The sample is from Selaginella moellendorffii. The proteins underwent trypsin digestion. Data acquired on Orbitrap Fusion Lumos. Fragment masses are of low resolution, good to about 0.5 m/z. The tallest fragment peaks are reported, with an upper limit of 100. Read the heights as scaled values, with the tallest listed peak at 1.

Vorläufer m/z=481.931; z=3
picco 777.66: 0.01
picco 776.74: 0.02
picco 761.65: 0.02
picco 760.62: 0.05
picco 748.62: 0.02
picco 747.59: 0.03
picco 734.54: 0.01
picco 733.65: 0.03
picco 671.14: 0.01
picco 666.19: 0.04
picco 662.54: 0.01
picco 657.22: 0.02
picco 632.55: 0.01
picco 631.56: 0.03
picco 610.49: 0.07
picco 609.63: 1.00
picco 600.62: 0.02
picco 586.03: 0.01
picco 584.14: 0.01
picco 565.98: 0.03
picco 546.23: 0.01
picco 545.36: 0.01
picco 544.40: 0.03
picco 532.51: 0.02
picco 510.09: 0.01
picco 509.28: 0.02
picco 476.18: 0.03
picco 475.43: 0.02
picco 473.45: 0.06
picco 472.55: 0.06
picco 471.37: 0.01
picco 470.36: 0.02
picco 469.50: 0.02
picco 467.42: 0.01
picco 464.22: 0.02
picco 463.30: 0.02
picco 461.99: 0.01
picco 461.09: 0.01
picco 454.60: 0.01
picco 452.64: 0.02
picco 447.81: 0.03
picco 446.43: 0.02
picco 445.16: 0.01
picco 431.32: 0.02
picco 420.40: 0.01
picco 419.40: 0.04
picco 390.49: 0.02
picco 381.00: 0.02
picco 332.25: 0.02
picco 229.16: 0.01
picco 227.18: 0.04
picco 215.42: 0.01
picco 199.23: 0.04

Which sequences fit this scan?
LISLEDVEDVRR - near certain, 99%

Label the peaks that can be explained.
199.23 -> a2, 227.18 -> b2, 565.98 -> y9^2, 609.63 -> y10^2, 666.19 -> y11^2

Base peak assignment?
The peak at m/z 609.63 comes from y10^2, that is, the last 10 residues (SLEDVEDVRR), charge 2+.

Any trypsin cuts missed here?
The chain stayed uncut after R11, which makes 1.

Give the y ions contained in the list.
y9, y10 and y11.

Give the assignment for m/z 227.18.
The peak at m/z 227.18 is the ion b2, which here means the first 2 residues (LI), charge 1+.